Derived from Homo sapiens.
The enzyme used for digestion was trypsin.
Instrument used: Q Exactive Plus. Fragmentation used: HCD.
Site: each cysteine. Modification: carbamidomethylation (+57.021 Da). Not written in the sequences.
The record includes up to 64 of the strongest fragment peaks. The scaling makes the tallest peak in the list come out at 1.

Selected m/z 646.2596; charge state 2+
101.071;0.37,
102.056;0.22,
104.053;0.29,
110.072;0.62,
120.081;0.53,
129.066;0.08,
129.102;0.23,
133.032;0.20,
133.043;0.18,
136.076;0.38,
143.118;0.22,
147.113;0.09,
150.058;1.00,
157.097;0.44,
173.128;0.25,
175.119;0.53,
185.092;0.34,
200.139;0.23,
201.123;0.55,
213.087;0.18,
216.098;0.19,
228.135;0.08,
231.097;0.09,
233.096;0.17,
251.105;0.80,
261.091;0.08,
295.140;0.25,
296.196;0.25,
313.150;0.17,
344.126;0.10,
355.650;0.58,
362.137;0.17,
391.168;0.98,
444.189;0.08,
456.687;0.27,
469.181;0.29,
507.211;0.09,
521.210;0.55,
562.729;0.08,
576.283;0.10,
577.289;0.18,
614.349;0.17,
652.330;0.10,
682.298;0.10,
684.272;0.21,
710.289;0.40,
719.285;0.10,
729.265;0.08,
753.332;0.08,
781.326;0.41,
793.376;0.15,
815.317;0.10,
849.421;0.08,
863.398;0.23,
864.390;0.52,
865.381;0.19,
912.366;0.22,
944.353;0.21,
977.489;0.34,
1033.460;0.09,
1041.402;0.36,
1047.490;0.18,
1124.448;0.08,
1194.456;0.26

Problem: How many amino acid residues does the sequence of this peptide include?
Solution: Residue count: 11.

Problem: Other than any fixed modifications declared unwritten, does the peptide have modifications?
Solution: No reportable modification.

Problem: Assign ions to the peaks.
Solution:
150.058,y1
391.168,b7^2
251.105,y2
110.072,immonium H
355.650,b6^2
521.210,b9^2
157.097,a2
781.326,b7
710.289,b6
101.071,immonium Q
1041.402,b9
185.092,b2
104.053,immonium M
456.687,b8^2
1194.456,y10
295.140,b3-18
912.366,b8
102.056,immonium E
216.098,int SQ
213.087,int ET-18
362.137,y3-18
313.150,b3
233.096,y2-18
719.285,y6
682.298,a6
231.097,int ET
753.332,a7
444.189,b4
562.729,b10-18^2
1124.448,b10-18
261.091,int ME

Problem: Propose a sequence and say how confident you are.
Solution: PSQMEHAMETM
Certainty: secure